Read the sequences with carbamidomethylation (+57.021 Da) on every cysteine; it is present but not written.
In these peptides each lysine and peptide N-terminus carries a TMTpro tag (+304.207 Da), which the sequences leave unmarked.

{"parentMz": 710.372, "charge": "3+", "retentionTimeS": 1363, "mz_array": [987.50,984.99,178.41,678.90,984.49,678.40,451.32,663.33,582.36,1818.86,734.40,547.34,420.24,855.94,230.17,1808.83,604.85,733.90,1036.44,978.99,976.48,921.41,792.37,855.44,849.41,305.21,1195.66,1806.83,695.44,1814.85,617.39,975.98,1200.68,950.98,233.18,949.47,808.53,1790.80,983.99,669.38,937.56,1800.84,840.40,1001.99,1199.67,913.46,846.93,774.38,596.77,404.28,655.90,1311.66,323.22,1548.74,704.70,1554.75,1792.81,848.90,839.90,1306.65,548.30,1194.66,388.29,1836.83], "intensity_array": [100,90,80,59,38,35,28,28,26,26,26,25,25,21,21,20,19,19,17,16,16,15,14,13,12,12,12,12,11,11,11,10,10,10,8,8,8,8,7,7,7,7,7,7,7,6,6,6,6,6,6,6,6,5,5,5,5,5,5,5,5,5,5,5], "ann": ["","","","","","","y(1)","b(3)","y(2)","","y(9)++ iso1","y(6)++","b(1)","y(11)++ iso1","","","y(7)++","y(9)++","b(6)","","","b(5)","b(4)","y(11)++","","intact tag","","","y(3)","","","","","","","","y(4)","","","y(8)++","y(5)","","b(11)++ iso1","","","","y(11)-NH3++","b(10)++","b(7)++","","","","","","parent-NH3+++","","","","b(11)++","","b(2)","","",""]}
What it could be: {"DQDEEDRELIMK": "99%"}
Modified residues: only the fixed ones; Monoisotopic mass: 2128.0967 Da; Cleavages seen: 11 of 11; Protein match: Ribosome quality control complex subunit NEMF (NEMF, O60524); Protein positions: 885-896; Protein's organism: Homo sapiens; Neutral mass: 2128.094 Da; Residues whose order the peaks leave open: none

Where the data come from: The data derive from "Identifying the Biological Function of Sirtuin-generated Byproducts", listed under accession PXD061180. The sample was obtained from Homo sapiens. Sample conditions: strain: HCT116; material: cell lysate; extract: soluble fraction after 48-58 °C heat gradient; multiplexed treatments: water control, O-acetyl-ADP-ribose, ADP-ribose, nicotinamide, NAD, AMP (1 mM each). The protease here was trypsin. Instrument: Orbitrap Fusion Lumos, HCD.